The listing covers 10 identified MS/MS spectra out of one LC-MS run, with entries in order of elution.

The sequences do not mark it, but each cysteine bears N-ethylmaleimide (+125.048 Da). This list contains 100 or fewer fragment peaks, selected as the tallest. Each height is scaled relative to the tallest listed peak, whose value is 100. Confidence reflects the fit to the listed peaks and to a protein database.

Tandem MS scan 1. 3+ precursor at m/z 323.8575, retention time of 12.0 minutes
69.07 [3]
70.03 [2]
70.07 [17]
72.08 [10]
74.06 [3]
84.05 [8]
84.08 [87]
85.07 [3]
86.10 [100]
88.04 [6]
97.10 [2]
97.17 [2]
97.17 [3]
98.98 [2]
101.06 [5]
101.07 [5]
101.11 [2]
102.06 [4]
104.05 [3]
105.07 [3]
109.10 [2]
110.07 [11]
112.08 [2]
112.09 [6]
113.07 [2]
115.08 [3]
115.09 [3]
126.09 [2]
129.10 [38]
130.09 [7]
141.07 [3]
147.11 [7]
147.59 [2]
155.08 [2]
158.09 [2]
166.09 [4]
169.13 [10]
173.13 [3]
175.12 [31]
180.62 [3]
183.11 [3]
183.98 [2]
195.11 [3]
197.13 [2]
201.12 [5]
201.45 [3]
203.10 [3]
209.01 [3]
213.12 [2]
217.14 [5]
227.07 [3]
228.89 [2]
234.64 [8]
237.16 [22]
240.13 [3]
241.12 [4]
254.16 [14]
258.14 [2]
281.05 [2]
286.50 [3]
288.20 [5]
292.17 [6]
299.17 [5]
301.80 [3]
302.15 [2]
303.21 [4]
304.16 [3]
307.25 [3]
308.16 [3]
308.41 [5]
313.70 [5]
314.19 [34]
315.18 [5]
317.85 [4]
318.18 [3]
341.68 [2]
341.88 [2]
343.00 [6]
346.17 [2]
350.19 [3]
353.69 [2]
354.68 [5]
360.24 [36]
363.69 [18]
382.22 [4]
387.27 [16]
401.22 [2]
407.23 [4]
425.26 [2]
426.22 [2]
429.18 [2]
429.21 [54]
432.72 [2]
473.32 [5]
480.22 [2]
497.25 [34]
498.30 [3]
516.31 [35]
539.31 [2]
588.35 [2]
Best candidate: RPQDIGKR 99%
Annotated peaks: imm. P 70.07, imm. Q-17 84.05, imm. K-17 84.08, imm. L/I 86.10, imm. D 88.04, imm. Q 101.07, imm. K 101.11, imm. R-17 112.09, y1-17 158.09, y1 175.12, y3(2+) 180.62, y4(2+) 237.16, b2 254.16, y2 303.21, parent-18(3+) 317.85, parent-17(3+) 318.18, y6-17(2+) 350.19, y3 360.24, b3 382.22, y7(2+) 407.23, y4 473.32, b4-17 480.22, b4 497.25, y5 588.35

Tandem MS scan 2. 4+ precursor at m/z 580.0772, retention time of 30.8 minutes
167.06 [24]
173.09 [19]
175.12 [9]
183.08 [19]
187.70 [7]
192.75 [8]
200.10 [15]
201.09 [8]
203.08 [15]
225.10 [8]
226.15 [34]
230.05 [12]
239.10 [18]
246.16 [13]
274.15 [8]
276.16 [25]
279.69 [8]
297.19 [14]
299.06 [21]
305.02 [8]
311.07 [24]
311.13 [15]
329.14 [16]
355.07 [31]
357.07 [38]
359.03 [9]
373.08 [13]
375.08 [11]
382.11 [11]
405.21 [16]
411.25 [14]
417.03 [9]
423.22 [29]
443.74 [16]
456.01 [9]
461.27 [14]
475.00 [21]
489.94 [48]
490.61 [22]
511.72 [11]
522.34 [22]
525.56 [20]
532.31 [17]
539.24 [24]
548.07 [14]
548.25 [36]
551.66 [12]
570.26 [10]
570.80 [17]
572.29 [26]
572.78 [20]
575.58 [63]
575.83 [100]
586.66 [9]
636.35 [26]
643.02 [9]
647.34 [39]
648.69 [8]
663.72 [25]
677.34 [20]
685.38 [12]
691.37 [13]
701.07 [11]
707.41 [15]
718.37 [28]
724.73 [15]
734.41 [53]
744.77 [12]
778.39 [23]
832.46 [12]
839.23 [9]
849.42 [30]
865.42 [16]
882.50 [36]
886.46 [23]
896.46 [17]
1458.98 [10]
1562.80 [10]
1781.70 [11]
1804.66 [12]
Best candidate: EAQPKPAKPVKKEPAADASGAVK 99%
Annotated peaks: a2 173.09, b2-18 183.08, b2 201.09, int KPA 297.19, b3-18 311.13, b3 329.14, y10(2+) 443.74, y5 461.27, y15(3+) 489.94, int PKPAK 522.34, y6 532.31, parent-18(4+) 575.58, parent-17(4+) 575.83, y13(2+) 636.35, y7 647.34, b19(3+) 648.69, y20(3+) 663.72, b21(3+) 691.37, b13-18(2+) 707.41, y8 718.37, y15(2+) 734.41, b8-18 832.46, y18(2+) 882.50, y10 886.46

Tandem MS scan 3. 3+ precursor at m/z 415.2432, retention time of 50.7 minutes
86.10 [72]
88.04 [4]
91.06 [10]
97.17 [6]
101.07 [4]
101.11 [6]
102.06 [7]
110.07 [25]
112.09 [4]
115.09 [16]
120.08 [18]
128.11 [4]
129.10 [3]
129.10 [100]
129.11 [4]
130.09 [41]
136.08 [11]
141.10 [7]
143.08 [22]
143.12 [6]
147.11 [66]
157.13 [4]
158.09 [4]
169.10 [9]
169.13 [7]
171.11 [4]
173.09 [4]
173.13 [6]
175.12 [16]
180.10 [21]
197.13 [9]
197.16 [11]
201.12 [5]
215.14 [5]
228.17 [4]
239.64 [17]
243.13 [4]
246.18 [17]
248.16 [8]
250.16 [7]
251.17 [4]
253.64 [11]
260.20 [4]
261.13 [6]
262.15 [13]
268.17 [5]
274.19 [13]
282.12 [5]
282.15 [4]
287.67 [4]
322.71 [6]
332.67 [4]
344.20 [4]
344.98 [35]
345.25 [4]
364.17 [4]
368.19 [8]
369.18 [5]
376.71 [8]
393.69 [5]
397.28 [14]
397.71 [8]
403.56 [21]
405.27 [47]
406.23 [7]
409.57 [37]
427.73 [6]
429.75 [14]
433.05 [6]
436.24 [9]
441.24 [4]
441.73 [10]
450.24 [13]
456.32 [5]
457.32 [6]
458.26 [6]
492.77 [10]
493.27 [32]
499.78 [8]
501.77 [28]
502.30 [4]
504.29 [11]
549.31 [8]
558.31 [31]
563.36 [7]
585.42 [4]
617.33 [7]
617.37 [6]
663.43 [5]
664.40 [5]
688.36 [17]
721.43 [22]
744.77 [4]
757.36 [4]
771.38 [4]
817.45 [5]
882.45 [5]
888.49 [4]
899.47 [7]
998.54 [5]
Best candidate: KISGHGTAFVVK 99%
Annotated peaks: imm. L/I 86.10, a1 101.11, imm. H 110.07, imm. F 120.08, y1-18 129.10, y1-17 130.09, y1 147.11, int TA 173.09, y3(2+) 173.13, int IS 201.12, y2-18 228.17, y2 246.18, b5-17(2+) 253.64, b5(2+) 262.15, int SGH 282.12, b6-17(2+) 282.15, b7-17(2+) 332.67, y3 345.25, b8-17(2+) 368.19, b8(2+) 376.71, parent-17(3+) 409.57, y8(2+) 429.75, b9-18(2+) 441.24, b9-17(2+) 441.73, b9(2+) 450.24, y9(2+) 458.26, y10-18(2+) 492.77, b10(2+) 499.78, y10(2+) 501.77, b11(2+) 549.31, y11(2+) 558.31, y5 563.36, y6 664.40, y7 721.43, b9-17 882.45, b9 899.47, b10 998.54
Likely interfering peptide: IM(ox)PAAEIGGSKR (3+), giving y1 175.12, b2 261.13, y5 504.29, y6 617.37, y8 817.45, y9 888.49

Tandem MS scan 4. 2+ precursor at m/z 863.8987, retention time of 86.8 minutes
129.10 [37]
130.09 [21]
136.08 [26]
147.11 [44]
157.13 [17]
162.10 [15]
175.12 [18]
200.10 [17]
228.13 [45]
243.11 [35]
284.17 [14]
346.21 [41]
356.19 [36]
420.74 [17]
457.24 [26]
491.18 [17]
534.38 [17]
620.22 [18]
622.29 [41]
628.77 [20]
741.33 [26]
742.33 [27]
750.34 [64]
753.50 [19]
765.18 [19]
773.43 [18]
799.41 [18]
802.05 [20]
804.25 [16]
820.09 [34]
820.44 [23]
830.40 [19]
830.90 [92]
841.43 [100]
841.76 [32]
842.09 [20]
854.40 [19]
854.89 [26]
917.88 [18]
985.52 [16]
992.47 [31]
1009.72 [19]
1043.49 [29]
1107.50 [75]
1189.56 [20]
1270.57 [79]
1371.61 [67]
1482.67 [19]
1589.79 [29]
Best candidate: INQTYDELQEM(ox)AQK 99%
Annotated peaks: y1-18 129.10, y1-17 130.09, imm. Y 136.08, y1 147.11, int AQ 200.10, b2 228.13, int NQ 243.11, y3 346.21, b3 356.19, b4 457.24, y5 622.29, y12-18(2+) 741.33, y6 750.34, parent-18(2+) 854.89, y8 992.47, y9-64 1043.49, y9 1107.50, y10 1270.57, y11 1371.61

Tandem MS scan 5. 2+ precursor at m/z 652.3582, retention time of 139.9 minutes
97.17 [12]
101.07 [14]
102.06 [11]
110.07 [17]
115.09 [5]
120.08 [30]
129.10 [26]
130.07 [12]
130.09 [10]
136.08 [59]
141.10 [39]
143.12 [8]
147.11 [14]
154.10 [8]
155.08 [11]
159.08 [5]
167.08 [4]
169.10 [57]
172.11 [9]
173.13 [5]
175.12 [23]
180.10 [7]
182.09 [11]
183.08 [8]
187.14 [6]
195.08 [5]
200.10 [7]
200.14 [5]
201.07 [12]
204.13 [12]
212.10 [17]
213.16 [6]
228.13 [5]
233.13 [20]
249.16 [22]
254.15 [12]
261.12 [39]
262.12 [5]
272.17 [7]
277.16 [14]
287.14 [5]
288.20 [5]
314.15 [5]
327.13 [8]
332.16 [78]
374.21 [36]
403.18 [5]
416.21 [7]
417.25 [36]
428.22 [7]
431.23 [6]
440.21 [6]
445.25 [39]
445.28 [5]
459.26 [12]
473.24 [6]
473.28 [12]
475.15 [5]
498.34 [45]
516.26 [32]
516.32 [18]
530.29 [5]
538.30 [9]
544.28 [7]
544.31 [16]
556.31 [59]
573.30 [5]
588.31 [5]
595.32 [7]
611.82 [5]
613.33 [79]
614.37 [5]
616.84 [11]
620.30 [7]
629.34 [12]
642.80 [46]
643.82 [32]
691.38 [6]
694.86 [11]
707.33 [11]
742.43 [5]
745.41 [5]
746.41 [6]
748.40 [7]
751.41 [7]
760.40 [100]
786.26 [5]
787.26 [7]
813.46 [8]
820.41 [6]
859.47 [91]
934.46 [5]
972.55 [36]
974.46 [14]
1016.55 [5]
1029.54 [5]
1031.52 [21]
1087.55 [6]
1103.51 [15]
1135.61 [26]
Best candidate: APYIVFGPPGTGK 99%
Annotated peaks: imm. F 120.08, y1-18 129.10, y1-17 130.09, imm. Y 136.08, a2 141.10, y1 147.11, int GP 155.08, int GT 159.08, b2 169.10, y2 204.13, int IV 213.16, int PY-28 233.13, int YI-28 249.16, int PY 261.12, int YI 277.16, b3-18 314.15, b3 332.16, int PYI 374.21, a4 417.25, b4 445.25, y5 459.26, int PYIV 473.28, a5 516.32, y6-18 538.30, b5 544.31, y6 556.31, y7-18 595.32, y7 613.33, y12(2+) 616.84, b6 691.38, b7 748.40, y8 760.40, y9 859.47, y10 972.55, y11 1135.61

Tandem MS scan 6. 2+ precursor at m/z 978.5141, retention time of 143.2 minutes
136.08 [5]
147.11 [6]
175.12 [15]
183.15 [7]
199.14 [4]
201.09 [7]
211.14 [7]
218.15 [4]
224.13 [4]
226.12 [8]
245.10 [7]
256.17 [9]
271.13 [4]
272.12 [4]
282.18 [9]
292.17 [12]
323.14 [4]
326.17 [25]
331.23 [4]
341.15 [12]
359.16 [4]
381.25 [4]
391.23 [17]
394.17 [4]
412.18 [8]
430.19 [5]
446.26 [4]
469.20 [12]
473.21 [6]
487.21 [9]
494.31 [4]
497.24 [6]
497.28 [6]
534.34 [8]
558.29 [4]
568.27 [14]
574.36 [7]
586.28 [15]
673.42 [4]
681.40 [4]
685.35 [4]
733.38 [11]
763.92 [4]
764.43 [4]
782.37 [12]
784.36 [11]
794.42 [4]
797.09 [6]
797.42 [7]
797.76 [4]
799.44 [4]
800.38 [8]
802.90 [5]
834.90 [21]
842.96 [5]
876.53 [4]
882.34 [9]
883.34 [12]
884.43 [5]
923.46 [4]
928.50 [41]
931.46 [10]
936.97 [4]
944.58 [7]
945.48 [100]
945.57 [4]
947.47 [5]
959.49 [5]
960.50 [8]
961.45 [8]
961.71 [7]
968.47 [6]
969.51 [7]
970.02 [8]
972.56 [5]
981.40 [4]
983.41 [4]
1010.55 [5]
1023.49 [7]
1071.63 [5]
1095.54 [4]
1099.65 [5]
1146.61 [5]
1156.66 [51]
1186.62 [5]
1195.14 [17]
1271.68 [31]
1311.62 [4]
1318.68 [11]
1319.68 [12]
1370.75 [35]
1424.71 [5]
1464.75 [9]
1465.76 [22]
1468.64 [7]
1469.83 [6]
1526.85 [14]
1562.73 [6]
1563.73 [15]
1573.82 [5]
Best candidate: EAASAGVVDPDSALVKDLAK 99%
Annotated peaks: y1 147.11, b2 201.09, y2 218.15, int GVV 256.17, b3 272.12, y3 331.23, b4-18 341.15, b4 359.16, b5-18 412.18, b5 430.19, y4 446.26, b6-18 469.20, b6 487.21, a7 558.29, b7-18 568.27, y5 574.36, b7 586.28, y6 673.42, b8 685.35, y15(2+) 763.92, y15(2+) 13C 764.43, b9-18 782.37, y16(2+) 799.44, b9 800.38, y17(2+) 842.96, y9 944.58, parent-18(2+) 969.51, y11 1156.66, y12 1271.68, y13 1370.75, y14 1469.83, y15 1526.85

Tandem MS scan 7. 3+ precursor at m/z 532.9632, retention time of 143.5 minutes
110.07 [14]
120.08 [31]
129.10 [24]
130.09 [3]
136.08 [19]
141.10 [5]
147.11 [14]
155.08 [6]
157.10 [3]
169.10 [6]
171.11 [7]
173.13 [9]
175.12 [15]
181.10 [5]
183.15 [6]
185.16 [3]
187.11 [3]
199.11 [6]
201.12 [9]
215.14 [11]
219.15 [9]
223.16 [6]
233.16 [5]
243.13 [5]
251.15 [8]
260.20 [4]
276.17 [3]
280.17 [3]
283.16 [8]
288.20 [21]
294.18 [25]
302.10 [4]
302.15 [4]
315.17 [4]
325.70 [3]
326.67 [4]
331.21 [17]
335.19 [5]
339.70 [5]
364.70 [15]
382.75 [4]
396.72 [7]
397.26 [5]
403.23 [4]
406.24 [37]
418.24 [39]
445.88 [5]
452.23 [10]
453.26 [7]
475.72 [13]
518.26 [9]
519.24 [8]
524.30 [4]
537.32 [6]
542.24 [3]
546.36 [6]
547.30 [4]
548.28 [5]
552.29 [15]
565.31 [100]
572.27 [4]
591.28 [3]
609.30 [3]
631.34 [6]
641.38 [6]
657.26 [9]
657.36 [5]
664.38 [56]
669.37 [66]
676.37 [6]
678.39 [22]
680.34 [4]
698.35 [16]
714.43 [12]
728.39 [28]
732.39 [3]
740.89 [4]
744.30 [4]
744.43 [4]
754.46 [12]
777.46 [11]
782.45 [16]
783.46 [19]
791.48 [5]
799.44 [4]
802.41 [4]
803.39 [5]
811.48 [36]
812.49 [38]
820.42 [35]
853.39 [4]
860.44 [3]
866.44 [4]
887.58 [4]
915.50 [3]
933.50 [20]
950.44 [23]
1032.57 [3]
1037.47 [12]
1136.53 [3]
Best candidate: TKEQLGYIVFSGVR 99%
Annotated peaks: imm. F 120.08, imm. Y 136.08, y1 175.12, y5(2+) 283.16, y3 331.21, y4 418.24, y5-18 547.30, y5-17 548.28, y5 565.31, b6 657.36, y6 664.38, y7 777.46, b7-18 802.41, b7-17 803.39, b7 820.42, b8-18 915.50, b8 933.50, b9 1032.57
Likely interfering peptide: ISNLHILPTVSPGSHYDFK (4+), giving y1 147.11, b2 201.12, y2 294.18, b3 315.17, y4 572.27, b6 678.39, b7 791.48, y7 853.39, y8 950.44, y9 1037.47, y10 1136.53

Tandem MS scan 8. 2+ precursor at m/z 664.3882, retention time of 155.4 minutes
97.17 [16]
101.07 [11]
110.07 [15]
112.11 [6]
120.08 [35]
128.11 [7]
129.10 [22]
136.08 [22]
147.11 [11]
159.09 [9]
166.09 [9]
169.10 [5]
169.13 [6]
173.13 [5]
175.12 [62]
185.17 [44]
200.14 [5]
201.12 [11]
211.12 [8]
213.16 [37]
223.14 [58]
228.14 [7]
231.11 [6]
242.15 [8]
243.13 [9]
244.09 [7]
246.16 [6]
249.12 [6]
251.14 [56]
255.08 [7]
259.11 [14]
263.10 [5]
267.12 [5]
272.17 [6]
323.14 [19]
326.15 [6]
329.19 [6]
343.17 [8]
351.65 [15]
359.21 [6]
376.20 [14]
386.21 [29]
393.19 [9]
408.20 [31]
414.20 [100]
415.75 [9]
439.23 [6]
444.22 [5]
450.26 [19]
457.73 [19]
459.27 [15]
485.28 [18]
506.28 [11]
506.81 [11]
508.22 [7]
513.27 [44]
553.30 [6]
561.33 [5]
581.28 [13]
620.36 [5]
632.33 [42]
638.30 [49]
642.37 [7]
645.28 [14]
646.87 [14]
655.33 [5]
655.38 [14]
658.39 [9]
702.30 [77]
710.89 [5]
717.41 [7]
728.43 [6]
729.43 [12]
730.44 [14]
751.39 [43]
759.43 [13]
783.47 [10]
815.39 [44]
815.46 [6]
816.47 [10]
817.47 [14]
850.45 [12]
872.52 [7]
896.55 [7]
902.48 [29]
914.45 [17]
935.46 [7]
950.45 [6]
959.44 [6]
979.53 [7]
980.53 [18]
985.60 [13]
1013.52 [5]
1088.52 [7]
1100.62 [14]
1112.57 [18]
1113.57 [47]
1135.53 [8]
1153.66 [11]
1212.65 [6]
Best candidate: ARDLLTLLQER 99%
Annotated peaks: imm. Q 101.07, y1 175.12, b2-17 211.12, b2 228.14, b3-17 326.15, b3 343.17, b4-17 439.23, y10-17(2+) 620.36, parent-18(2+) 655.38, y5 658.39, y6 759.43, b7 783.47, y7 872.52, b8 896.55, y8 985.60, y9 1100.62, b10 1153.66

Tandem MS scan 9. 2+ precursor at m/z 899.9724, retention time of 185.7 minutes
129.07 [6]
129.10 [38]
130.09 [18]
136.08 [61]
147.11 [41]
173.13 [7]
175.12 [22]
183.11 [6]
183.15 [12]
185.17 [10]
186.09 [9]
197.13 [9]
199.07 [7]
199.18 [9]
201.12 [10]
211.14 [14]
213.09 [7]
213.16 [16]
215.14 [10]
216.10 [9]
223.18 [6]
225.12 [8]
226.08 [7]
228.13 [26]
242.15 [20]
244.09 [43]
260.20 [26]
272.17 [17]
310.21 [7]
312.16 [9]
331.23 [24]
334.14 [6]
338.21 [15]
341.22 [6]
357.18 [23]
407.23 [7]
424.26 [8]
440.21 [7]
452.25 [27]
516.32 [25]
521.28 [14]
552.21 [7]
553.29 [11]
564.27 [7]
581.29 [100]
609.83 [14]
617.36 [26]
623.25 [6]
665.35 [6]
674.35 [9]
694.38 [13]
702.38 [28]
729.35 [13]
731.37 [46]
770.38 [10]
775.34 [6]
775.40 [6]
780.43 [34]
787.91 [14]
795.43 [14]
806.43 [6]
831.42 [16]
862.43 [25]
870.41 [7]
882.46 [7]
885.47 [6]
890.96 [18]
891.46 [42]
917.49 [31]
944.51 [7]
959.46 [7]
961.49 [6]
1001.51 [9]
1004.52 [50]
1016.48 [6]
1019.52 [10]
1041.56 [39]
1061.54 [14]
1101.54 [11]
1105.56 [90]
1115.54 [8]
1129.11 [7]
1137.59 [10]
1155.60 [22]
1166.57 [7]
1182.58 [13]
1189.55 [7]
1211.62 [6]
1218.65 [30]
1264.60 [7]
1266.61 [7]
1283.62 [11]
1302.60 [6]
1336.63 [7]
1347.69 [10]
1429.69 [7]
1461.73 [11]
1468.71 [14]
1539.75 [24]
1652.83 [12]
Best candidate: (pyro)-QLINEITSHYTGQALK 99%
Annotated peaks: y1-18 129.10, y1-17 130.09, imm. Y 136.08, y1 147.11, int GQ 186.09, a2 197.13, int IT 215.14, int NE-28 216.10, b2 225.12, int NE-18 226.08, int IN 228.13, int NE 244.09, y2 260.20, a3 310.21, y3 331.23, b3 338.21, int LIN 341.22, int INE 357.18, a4 424.26, b4 452.25, y5 516.32, b5-17 564.27, b5 581.29, y11(2+) 609.83, y6 617.36, y12-18(2+) 665.35, y12(2+) 674.35, b6 694.38, y13(2+) 731.37, b14(2+) 770.38, y7 780.43, y14(2+) 787.91, b7 795.43, b8 882.46, parent-18(2+) 890.96, parent-17(2+) 891.46, y8 917.49, b9-18 1001.51, y9 1004.52, b9 1019.52, y10 1105.56, b10 1182.58, y11 1218.65, b11-17 1266.61, b11 1283.62, y12 1347.69, y13 1461.73, b13 1468.71, b14 1539.75, b15 1652.83

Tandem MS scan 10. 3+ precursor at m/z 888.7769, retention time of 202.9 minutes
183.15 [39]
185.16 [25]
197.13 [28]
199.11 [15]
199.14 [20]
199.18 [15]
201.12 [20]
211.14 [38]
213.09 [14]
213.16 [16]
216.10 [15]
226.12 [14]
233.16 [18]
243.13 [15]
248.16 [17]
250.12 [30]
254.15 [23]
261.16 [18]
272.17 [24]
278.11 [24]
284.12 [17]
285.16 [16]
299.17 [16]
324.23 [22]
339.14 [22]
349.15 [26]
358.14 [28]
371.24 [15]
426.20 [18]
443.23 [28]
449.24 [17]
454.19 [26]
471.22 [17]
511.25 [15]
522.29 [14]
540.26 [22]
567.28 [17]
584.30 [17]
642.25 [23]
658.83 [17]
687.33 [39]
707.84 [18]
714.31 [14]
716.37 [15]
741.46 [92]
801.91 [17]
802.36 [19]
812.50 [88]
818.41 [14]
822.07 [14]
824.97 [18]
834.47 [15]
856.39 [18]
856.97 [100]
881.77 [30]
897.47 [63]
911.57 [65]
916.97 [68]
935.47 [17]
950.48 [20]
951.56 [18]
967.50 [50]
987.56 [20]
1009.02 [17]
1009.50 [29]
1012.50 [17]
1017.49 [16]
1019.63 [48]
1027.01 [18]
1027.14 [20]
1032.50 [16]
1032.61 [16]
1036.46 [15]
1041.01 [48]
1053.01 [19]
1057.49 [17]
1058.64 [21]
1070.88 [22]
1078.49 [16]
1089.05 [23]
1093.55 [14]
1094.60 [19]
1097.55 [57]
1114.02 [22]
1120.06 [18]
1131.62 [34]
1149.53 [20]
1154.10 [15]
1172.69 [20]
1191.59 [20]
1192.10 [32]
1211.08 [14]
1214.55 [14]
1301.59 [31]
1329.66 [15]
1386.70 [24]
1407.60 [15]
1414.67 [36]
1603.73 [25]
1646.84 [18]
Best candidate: ADNGLLM(ox)TPCYTANFVAPEVLKR 90%
Annotated peaks: int NGL 285.16, b4 358.14, y6(2+) 371.24, a5 443.23, b5-17 454.19, b5 471.22, b6-17 567.28, b6 584.30, b7-17 714.31, y6 741.46, y7 812.50, y8 911.57, y15(2+) 916.97, y16(2+) 967.50, y17-64(2+) 1009.02, y17-17(2+) 1032.50, y17(2+) 1041.01, y9 1058.64, y18-17(2+) 1089.05, y18(2+) 1097.55, y19(2+) 1154.10, y10 1172.69

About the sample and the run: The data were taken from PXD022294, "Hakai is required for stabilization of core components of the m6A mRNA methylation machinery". The sample material stems from Drosophila melanogaster. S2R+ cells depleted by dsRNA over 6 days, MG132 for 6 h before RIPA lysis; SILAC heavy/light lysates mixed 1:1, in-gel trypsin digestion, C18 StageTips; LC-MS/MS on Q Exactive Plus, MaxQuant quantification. Enzymatic digestion was performed using trypsin. Instrument and fragmentation method: Q Exactive Plus, HCD.